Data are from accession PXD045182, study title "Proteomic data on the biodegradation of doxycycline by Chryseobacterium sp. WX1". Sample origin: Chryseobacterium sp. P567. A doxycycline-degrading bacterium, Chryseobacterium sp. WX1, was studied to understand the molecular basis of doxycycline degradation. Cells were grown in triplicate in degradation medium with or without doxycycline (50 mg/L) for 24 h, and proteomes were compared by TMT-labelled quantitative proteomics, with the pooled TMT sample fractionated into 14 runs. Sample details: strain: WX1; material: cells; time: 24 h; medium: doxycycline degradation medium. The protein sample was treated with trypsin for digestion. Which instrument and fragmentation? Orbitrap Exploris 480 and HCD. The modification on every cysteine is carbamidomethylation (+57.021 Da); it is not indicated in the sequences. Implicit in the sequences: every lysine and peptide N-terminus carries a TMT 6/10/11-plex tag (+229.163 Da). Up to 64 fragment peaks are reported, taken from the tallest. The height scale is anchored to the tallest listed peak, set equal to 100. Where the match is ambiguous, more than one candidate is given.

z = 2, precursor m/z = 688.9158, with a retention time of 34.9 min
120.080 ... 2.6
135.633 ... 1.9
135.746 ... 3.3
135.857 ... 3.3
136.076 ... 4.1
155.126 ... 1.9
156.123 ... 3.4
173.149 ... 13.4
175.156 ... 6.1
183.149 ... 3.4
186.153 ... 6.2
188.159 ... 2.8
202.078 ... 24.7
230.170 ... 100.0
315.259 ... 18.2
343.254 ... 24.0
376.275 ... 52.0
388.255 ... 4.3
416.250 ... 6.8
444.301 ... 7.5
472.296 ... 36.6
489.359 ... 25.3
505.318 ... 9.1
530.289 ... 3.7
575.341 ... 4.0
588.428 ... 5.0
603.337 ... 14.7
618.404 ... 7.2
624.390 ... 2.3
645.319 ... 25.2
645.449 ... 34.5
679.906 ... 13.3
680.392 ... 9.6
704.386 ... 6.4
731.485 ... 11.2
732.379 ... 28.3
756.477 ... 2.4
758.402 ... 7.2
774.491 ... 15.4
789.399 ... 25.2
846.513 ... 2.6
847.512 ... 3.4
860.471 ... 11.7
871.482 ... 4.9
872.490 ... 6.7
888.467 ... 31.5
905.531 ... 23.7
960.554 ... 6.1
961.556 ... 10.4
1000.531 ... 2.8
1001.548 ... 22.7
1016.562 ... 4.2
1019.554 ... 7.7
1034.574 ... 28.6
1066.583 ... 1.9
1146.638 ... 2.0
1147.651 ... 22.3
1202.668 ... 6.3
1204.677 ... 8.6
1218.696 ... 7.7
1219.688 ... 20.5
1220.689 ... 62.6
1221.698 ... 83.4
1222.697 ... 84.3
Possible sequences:
1) LEMEGVLK - 99%
Chemical formula: C56[13C]8H111N11[15N]2O17S | Theoretical neutral mass: 1375.8151 Da | Mass error: +1.4 ppm | Explained intensity: 51% | Cleavages seen: 7 of 7 | Measured neutral mass: 1375.817 Da
Fragment ions: 376.275 (y_1+) | 489.359 (y_2+) | 588.428 (y_3+) | 645.449 (y_4+) | 774.491 (y_5+) | 905.531 (y_6+) | 1034.574 (y_7+) | 343.254 (b_1+) | 472.296 (b_2+) | 603.337 (b_3+) | 732.379 (b_4+) | 789.399 (b_5+) | 888.467 (b_6+) | 1001.548 (b_7+) | 756.477 (y_5-H2O+) | 1016.562 (y_7-H2O+) | 315.259 (a_1+) | 444.301 (a_2+) | 575.341 (a_3+) | 704.386 (a_4+) | 860.471 (a_6+) | 679.906 (prec-H2O++) | 230.170 (tag ion)